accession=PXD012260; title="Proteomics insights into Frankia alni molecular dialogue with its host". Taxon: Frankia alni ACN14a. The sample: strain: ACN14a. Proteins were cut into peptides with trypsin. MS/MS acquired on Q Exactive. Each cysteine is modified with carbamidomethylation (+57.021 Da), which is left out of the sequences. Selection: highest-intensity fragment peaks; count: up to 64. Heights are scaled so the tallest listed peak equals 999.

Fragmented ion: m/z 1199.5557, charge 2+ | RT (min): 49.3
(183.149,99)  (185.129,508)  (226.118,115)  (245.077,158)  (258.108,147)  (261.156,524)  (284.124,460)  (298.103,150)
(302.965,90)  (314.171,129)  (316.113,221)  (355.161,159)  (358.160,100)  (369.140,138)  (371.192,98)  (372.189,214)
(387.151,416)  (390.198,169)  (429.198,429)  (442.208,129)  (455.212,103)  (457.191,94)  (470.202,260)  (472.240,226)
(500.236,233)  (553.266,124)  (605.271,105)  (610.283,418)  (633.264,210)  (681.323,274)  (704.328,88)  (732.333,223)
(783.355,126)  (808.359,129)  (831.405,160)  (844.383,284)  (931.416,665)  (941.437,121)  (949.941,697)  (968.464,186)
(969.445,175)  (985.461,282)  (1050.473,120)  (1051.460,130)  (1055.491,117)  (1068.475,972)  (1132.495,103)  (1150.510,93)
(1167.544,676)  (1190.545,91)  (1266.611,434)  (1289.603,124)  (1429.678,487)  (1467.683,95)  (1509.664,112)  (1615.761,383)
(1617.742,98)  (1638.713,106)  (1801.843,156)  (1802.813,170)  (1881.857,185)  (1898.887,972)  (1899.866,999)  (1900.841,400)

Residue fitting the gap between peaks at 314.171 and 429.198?
Difference 115.027, in line with aspartate (D) (residue mass 115.027).

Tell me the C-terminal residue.
Lysine, written K.

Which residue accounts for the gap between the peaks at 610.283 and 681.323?
The step is 71.040; alanine (A) has residue mass 71.037 and matches it.

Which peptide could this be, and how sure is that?
AIEDAPGEWYVVHSYAGYENK, firm, 99%

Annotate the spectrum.
185.129 (b2), 226.118 (APG internal), 245.077 (ED internal), 261.156 (y2), 284.124 (DAP internal), 298.103 (EDA-H2O internal), 314.171 (b3), 316.113 (EDA internal), 355.161 (APGE internal), 358.160 (IED internal), 372.189 (y3-H2O), 390.198 (y3), 429.198 (b4), 470.202 (PGEW internal), 472.240 (a5), 500.236 (b5), 553.266 (y4), 610.283 (y5), 633.264 (PGEWY internal), 681.323 (y6), 732.333 (PGEWYV internal), 783.355 (b8), 844.383 (y7), 931.416 (y8), 949.941 (y16^2+), 985.461 (y17^2+), 1050.473 (y9-H2O), 1068.475 (y9), 1132.495 (b10), 1150.510 (y10-NH3), 1167.544 (y10), 1190.545 (precursor-H2O^2+), 1266.611 (y11), 1429.678 (y12), 1467.683 (b13), 1615.761 (y13), 1881.857 (y16-NH3), 1898.887 (y16)

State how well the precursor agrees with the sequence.
The calculated m/z is 1199.5529, so the error is +2.3 ppm.

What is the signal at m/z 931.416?
The ion y8 accounts for m/z 931.416: the last 8 residues (SYAGYENK), charge 1+.

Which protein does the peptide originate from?
Transcription termination/antitermination protein NusG (nusG, Q0RRT7), residues 110 to 130.